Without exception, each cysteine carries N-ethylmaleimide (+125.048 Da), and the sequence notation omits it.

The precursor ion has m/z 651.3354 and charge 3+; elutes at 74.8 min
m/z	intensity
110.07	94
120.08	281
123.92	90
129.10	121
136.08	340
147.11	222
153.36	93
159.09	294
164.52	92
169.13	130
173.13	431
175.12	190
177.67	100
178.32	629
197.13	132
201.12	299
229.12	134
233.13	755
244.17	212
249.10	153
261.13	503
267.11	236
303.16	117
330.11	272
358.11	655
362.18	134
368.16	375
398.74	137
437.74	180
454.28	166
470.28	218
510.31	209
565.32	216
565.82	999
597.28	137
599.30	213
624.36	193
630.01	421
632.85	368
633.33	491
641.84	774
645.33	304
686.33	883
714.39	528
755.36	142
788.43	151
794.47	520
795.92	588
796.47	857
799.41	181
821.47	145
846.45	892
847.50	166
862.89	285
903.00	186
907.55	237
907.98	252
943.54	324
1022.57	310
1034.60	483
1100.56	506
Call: M[Oxidation]LTYYELDLGLNHVVR
Confidence in the match: very high, 99%
Modifications: oxidation on M1; Molecular formula: C88H138N22O26S; Precursor mass error: -1.5 ppm; Backbone bonds with an ion: 11 of 15; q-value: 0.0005; Observed mass: 1950.984 Da
Marked peaks: y(1) = 175.12; y(4) = 510.31; y(5) = 624.36; y(7) = 794.47; y(8) = 907.55; y(8)^2 = 454.28; y(9) = 1022.57; y(11)^2 = 632.85; y(12)^2 = 714.39; y(13)^2 = 795.92; y(14)^2 = 846.45; y(15)^2 = 903.00; b(2) = 261.13; b(3) = 362.18; b(2)-CH4SO = 197.13; a(2) = 233.13; precursor-CH4SO^3 = 630.01; precursor-H2O^3 = 645.33; immonium H = 110.07; immonium Y = 136.08

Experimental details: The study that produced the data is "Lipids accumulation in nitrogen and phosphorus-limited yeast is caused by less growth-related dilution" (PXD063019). Organisms in this study: Yarrowia lipolytica and Rhodotorula toruloides. Digest: trypsin. Peptide fragmentation: HCD.